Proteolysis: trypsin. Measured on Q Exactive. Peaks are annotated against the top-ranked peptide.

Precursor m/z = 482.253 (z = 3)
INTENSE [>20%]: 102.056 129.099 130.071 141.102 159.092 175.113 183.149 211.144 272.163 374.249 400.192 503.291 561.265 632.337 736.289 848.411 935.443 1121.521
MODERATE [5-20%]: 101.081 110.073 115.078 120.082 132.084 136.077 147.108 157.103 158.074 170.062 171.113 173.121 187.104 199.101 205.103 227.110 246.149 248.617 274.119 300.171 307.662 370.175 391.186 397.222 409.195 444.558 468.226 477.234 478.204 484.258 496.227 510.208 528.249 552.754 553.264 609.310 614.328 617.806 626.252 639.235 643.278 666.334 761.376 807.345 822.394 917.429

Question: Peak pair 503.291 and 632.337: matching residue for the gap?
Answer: It works out to 129.046, which fits glutamate (E) (residue mass 129.043).

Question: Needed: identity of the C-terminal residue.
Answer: The residue is lysine (K).

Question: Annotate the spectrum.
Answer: a2 at 183.149 | y8 at 935.443 | b2 at 211.144 | imm. W at 159.092 | imm. E at 102.056 | y5 at 632.337 | y4 at 503.291 | y9^2 at 561.265 | y7 at 848.411 | y3 at 374.249 | y9 at 1121.521 | y11^3 at 444.558 | y8^2 at 468.226 | internal LW at 300.171 | y6 at 761.376 | y10^2 at 617.806 | y11^2 at 666.334 | internal WS at 274.119 | internal PLW at 397.222 | internal PLWS at 484.258 | y8-18 at 917.429 | y9-17^2 at 552.754 | y5-18 at 614.328

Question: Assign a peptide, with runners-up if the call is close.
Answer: LPLWSSEEEARK - almost certain